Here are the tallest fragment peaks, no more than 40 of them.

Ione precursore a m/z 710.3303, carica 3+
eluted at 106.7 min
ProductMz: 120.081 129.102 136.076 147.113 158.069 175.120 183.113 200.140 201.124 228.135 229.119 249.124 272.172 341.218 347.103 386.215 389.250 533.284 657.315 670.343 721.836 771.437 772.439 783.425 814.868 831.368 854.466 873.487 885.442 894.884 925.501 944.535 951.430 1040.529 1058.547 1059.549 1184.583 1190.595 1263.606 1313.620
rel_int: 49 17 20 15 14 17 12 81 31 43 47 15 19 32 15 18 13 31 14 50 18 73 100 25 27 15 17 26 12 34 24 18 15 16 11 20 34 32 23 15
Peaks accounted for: y1 +R at 175.120, y2 +P at 272.172, y3 +N at 386.215, y4 +F at 533.284, y5 +H at 670.343, y6 +L at 783.425, y7 +A at 854.466, y8 +A at 925.501, y9 +D at 1040.529, y11 +GS at 1184.583, y12 +Q(+0.98) at 1313.620, y12 2+ at 657.315, y13 2+ +E at 721.836, y15 2+ +GE at 814.868, y16 2+ +C(+57.02) at 894.884, y17 2+ +L at 951.430, b2 +NL at 228.135, b3 +L at 341.218, a2 at 200.140, internal C(+57.02)GE at 347.103, imm. F at 120.081
Match: NLLC(+57.02)GEEQ(+0.98)GSDAALHFNPR
P(correct): 99%
Lower-ranked matches: none close
Calculated mass: 2127.9644 Da; Precursor error: +2.2 ppm; Matched intensity: 53%; Cleavages seen: 15 of 18; Source protein: Galectin-7 (LGALS7, P47929); Position in protein: 36-54; Taxon: Homo sapiens; Stretches of unproven order: N1-L2, G5-E6, G9-S10

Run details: The analysed material came from Homo sapiens. Conditions of this sample: material: stimulated saliva; extract: LysC and trypsin digest; method: nano-LC C18 reversed phase, Q Exactive HF, top12 DDA HCD. Spectra were acquired by HCD fragmentation.